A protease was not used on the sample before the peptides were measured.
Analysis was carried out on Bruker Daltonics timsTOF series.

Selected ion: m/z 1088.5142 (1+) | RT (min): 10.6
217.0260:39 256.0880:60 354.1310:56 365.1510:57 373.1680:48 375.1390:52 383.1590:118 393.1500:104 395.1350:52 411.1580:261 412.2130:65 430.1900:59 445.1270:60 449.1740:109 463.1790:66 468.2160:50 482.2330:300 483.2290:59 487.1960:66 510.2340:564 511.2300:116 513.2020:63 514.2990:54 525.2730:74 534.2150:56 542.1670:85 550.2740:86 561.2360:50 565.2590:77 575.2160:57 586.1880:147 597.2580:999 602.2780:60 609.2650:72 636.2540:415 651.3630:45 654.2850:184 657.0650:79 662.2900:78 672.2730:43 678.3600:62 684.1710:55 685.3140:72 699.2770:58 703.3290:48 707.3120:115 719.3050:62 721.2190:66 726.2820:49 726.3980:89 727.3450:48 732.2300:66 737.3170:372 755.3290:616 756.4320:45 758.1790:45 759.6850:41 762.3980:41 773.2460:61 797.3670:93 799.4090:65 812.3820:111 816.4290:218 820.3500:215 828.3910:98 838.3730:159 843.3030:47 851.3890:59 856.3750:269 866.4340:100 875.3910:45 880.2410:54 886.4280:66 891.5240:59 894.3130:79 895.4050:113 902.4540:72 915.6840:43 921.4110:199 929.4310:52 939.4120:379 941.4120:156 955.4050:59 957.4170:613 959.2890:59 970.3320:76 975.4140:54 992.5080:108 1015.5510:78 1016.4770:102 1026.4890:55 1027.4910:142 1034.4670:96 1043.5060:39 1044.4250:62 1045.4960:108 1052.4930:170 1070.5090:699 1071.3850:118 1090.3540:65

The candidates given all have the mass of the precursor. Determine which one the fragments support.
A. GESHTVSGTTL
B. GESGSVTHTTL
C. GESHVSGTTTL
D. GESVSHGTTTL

Best fit: C
The counts of b and y ions that match are 6 for A, 4 for B, 9 for C and 7 for D.

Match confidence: secure
Assigned peaks: 383.1590 -> a4+, 411.1580 -> b4+, 482.2330 -> a5+, 483.2290 -> a5+ 13C, 510.2340 -> b5+, 511.2300 -> b5+ 13C, 597.2580 -> b6+, 636.2540 -> b7-H2O+, 654.2850 -> b7+, 678.3600 -> y7+, 737.3170 -> b8-H2O+, 755.3290 -> b8+, 828.3910 -> a9+, 838.3730 -> b9-H2O+, 856.3750 -> b9+, 902.4540 -> y9+, 929.4310 -> a10+, 939.4120 -> b10-H2O+, 957.4170 -> b10+, 1070.5090 -> prec-H2O+